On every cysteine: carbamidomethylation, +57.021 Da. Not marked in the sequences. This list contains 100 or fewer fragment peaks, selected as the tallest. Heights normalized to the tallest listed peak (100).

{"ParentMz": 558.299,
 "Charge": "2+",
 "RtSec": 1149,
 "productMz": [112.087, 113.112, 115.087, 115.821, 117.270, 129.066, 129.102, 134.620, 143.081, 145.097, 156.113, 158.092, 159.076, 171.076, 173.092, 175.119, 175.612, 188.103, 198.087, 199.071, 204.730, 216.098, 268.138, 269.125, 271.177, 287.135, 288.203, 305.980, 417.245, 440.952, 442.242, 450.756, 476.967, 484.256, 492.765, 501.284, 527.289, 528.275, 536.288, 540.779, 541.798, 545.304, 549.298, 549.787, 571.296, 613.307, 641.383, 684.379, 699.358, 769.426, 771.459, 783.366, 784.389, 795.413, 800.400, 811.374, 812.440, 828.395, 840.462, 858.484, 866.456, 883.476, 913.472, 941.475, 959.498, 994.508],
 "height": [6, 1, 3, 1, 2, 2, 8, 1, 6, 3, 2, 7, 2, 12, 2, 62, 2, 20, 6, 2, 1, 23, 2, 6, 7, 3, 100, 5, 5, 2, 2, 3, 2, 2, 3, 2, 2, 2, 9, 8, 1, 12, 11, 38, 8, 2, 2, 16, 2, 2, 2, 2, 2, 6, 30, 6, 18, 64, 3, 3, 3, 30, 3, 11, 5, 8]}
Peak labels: y1 +R (175.119), y2 +I (288.203), y3 +E (417.245), y4 +Q (545.304), y7++ +AQR (450.756), y8++ +T (501.284), b2 +NT (216.098), b3 +A (287.135), b5 +QR (571.296), b6 +Q (699.358), b7 +E (828.395), b8 +I (941.475), y1-NH3 (158.092), y2-NH3 (271.177), y4-H2O (527.289), y4-NH3 (528.275), y5-NH3 (684.379), y6-NH3 (812.440), y7-NH3 (883.476), y7-NH3++ (442.242), y8-NH3++ (492.765), b2-H2O (198.087), b2-NH3 (199.071), b3-H2O (269.125), b7-NH3 (811.374), a2 (188.103), a7 (800.400), parent-H2O++ (549.298), parent-NH3++ (549.787), internal-TA-CO (145.097), internal-TA (173.092), immonium R-NH3 (112.087)
Possible identities:
- NTAQRQEIR (confident)
PTMs: none; Elemental formula: C44H78N18O16; Intensity explained: 82%; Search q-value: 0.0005; Protein match: Annexin A4 (ANXA4, P09525); Location: 45-53; Measured neutral mass: 1114.583 Da; Order not fixed by the main ion series: Q4-R5

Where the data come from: Derived from Homo sapiens. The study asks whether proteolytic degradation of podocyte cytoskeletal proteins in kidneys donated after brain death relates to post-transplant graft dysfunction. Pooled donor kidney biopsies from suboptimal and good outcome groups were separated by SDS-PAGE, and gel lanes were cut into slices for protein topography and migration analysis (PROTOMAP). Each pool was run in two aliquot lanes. The enzyme used for digestion was trypsin. These spectra were measured on Q Exactive HF.